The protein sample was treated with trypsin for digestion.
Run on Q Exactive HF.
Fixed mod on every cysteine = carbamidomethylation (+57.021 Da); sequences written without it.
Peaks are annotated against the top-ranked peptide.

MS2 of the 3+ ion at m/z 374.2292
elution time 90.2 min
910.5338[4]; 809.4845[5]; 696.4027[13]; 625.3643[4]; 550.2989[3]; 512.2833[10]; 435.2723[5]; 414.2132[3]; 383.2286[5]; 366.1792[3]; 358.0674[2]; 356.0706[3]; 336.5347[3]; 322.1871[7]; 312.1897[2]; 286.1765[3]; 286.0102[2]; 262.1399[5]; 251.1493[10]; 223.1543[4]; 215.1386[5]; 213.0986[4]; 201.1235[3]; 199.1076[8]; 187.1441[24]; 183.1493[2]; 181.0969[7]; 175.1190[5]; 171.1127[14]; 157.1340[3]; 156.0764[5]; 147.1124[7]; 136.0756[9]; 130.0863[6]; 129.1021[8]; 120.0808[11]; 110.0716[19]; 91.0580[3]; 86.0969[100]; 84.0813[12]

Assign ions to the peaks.
imm K-NH3 84.08, imm L/I 86.10, imm H 110.07, y1-H2O 129.10, y1-NH3 130.09, y1 147.11, internal PT-CO 171.11, internal PT-H2O 181.10, a2 183.15, internal TL-CO 187.14, internal PT 199.11, internal TL 215.14, internal IH-CO 223.15, internal IH 251.15, y2 262.14, internal TLA 286.18, b3 312.19, internal AIH 322.19, y9(3+) 336.53, internal HLD 366.18, internal PTLA 383.23, internal LAIH 435.27, y4 512.28, y5 625.36, y6 696.40, y7 809.48, y8 910.53

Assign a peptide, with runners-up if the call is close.
IPTLAIHLDK
Chance of being right: 99%